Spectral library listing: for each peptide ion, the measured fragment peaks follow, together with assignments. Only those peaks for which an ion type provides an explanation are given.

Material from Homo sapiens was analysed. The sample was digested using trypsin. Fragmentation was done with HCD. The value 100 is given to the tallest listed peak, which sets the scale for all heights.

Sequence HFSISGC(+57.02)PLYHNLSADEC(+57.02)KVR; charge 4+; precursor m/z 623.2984
productMz=173.128 | I=88 | id=int SI-CO
productMz=175.118 | I=37 | id=y1
productMz=183.149 | I=12 | id=int PL-CO
productMz=201.123 | I=23 | id=int SI
productMz=211.145 | I=8 | id=int PL
productMz=218.060 | I=5 | id=int GC(+57.02)
productMz=228.134 | I=8 | id=int NL
productMz=235.106 | I=6 | id=int FS
productMz=252.109 | I=10 | id=int HN
productMz=257.139 | I=62 | id=a2
productMz=273.135 | I=6 | id=int YH-CO
productMz=274.187 | I=28 | id=y2
productMz=281.660 | I=9 | id=y4(2+)
productMz=285.133 | I=100 | id=b2
productMz=301.129 | I=25 | id=int YH
productMz=305.090 | I=8 | id=int SGC(+57.02)
productMz=402.282 | I=12 | id=y3
productMz=415.170 | I=12 | id=int YHN
productMz=485.249 | I=7 | id=b4
productMz=554.272 | I=10 | id=b5-H2O
productMz=562.313 | I=32 | id=y4
productMz=572.282 | I=15 | id=b5
productMz=611.288 | I=11 | id=b6-H2O
productMz=625.310 | I=10 | id=int PLYHN
productMz=629.302 | I=39 | id=b6
productMz=664.820 | I=8 | id=y11(2+)
productMz=691.351 | I=36 | id=y5
productMz=771.321 | I=9 | id=b7-H2O
productMz=789.330 | I=44 | id=b7
productMz=806.386 | I=32 | id=y6
productMz=851.419 | I=23 | id=y14(2+)
productMz=877.416 | I=31 | id=y7
productMz=964.448 | I=44 | id=y8
productMz=1077.538 | I=25 | id=y9
productMz=1191.574 | I=43 | id=y10
Assignment confidence: 0.99

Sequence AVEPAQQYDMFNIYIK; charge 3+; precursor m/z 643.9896
productMz=101.072 | I=23 | id=immonium Q
productMz=102.056 | I=9 | id=immonium E
productMz=104.054 | I=23 | id=immonium M
productMz=120.082 | I=49 | id=immonium F
productMz=129.103 | I=7 | id=y1-H2O
productMz=130.087 | I=8 | id=y1-NH3
productMz=136.076 | I=100 | id=immonium Y
productMz=141.103 | I=6 | id=int PA-CO
productMz=143.119 | I=91 | id=a2
productMz=147.113 | I=15 | id=y1
productMz=169.098 | I=11 | id=int PA
productMz=171.114 | I=65 | id=b2
productMz=200.104 | I=12 | id=int AQ
productMz=200.140 | I=7 | id=int NI-CO
productMz=228.136 | I=6 | id=int NI
productMz=249.161 | I=7 | id=int IY-CO
productMz=257.126 | I=4 | id=int QQ
productMz=260.198 | I=9 | id=y2
productMz=262.120 | I=12 | id=int FN
productMz=277.156 | I=5 | id=int IY
productMz=297.157 | I=36 | id=int PAQ
productMz=300.157 | I=14 | id=b3
productMz=375.205 | I=7 | id=int FNI
productMz=393.159 | I=4 | id=int MFN
productMz=397.212 | I=5 | id=b4
productMz=423.263 | I=18 | id=y3
productMz=425.216 | I=17 | id=int PAQQ
productMz=468.248 | I=11 | id=b5
productMz=508.186 | I=4 | id=int DMFN
productMz=538.268 | I=4 | id=int FNIY
productMz=596.309 | I=10 | id=b6
productMz=650.393 | I=15 | id=y5
productMz=703.307 | I=20 | id=int PAQQYD
productMz=724.366 | I=20 | id=b7
productMz=797.456 | I=24 | id=y6
productMz=928.497 | I=15 | id=y7
productMz=1002.455 | I=8 | id=b9
productMz=1043.530 | I=17 | id=y8
productMz=1206.592 | I=8 | id=y9
productMz=1207.599 | I=9 | id=y9 iso1
Assignment confidence: 0.99